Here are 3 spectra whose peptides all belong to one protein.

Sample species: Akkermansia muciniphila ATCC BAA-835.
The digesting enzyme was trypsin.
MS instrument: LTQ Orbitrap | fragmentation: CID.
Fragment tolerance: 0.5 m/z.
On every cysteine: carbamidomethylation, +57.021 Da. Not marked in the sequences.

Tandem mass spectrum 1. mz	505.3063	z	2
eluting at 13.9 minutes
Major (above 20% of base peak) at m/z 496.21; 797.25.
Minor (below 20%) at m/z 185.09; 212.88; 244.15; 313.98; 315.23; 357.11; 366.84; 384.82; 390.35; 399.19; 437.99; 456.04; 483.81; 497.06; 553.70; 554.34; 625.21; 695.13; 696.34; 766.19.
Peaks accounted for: 554.34 = y6; 625.21 = y7; 696.34 = y8; 797.25 = y9; 399.19 = y9++; 212.88 = b2; 313.98 = b3; 384.82 = b4; 456.04 = b5; 695.13 = b8; 766.19 = b9; 437.99 = b5-H2O; 185.09 = a2; 357.11 = a4; 496.21 = precursor-H2O++
Matches:
1. LVTAAPAAAPK, firm

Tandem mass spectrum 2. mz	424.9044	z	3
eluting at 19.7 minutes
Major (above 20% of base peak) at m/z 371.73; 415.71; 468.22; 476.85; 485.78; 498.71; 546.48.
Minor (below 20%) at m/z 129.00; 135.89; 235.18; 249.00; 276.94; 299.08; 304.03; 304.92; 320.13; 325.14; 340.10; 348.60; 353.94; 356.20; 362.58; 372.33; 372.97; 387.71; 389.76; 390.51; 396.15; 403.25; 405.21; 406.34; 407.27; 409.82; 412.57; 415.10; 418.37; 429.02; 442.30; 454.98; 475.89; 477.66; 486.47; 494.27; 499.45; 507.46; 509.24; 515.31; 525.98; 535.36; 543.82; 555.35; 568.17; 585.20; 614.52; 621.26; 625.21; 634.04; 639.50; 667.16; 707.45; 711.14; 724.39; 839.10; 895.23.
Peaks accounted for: 639.50 = y6; 320.13 = y6++; 442.30 = y8++; 498.71 = y9++; 555.35 = y10++; 276.94 = b2; 485.78 = b9++; 546.48 = y10-H2O++; 372.33 = b3-H2O; 476.85 = b9-H2O++; 249.00 = a2
Matches:
1. YLIDEAPPAKR, firm

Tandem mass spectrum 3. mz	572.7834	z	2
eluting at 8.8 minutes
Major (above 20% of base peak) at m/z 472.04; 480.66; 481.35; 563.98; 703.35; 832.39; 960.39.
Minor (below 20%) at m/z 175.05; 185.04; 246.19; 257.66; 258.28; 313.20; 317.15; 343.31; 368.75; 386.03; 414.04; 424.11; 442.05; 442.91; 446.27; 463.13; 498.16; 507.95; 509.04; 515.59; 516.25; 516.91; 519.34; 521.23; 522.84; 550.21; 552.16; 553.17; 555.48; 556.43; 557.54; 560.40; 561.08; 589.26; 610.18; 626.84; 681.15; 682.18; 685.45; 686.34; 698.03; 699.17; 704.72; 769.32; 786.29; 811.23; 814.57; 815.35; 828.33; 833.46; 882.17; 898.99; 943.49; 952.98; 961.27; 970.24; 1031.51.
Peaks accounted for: 175.05 = y1; 246.19 = y2; 317.15 = y3; 446.27 = y4; 703.35 = y6; 832.39 = y7; 960.39 = y8; 480.66 = y8++; 1031.51 = y9; 516.25 = y9++; 185.04 = b2; 313.20 = b3; 442.05 = b4; 699.17 = b6; 828.33 = b7; 970.24 = b9; 424.11 = b4-H2O; 552.16 = b5-H2O; 553.17 = b5-NH3; 682.18 = b6-NH3; 811.23 = b7-NH3; 563.98 = precursor-H2O++; 442.91 = b4 iso1; 833.46 = y7 iso1; 961.27 = y8 iso1
Matches:
1. LAQEQEEAAR, firm

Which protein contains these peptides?
Uncharacterized protein (Amuc_0126, B2ULS6).

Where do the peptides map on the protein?
LVTAAPAAAPK (20-30), LAQEQEEAAR (57-66), YLIDEAPPAKR (515-525).

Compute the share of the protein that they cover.
covered=32; length=769 residues; coverage=4%